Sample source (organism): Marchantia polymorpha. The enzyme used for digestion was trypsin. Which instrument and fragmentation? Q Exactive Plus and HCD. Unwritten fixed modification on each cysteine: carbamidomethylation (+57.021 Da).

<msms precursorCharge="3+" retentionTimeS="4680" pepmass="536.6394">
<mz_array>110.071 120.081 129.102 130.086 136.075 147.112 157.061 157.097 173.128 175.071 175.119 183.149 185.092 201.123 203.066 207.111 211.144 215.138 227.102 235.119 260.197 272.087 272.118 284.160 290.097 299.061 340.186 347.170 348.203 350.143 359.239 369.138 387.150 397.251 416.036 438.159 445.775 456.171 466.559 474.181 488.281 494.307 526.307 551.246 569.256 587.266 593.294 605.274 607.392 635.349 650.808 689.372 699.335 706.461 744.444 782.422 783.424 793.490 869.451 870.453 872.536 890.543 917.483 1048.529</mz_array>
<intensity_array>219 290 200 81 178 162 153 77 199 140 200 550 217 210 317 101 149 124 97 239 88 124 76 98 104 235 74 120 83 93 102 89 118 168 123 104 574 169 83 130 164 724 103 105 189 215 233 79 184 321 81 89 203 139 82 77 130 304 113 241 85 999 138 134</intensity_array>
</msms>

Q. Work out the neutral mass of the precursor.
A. It is 1606.896 Da, since (m/z − 1.00728) × 3 gives that value.

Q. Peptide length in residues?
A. Residue count: 15.

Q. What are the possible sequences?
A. ISDSTTLPSVLPHLK
Chance of being right: 0.99

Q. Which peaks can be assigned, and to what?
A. 147.112 = y1; 260.197 = y2; 397.251 = y3; 494.307 = y4; 607.392 = y5; 706.461 = y6; 793.490 = y7; 890.543 = y8; 445.775 = y8++; 201.123 = b2; 605.274 = b6; 129.102 = y1-H2O; 130.086 = y1-NH3; 872.536 = y8-H2O; 587.266 = b6-H2O; 173.128 = a2; 284.160 = int PSV; 348.203 = int LPH; 110.071 = immonium H
Probable co-eluting peptide: SDSFFEALR (2+), giving 175.119 = y1; 203.066 = b2; 290.097 = b3; 359.239 = y3; 488.281 = y4; 635.349 = y5; 782.422 = y6; 869.451 = y7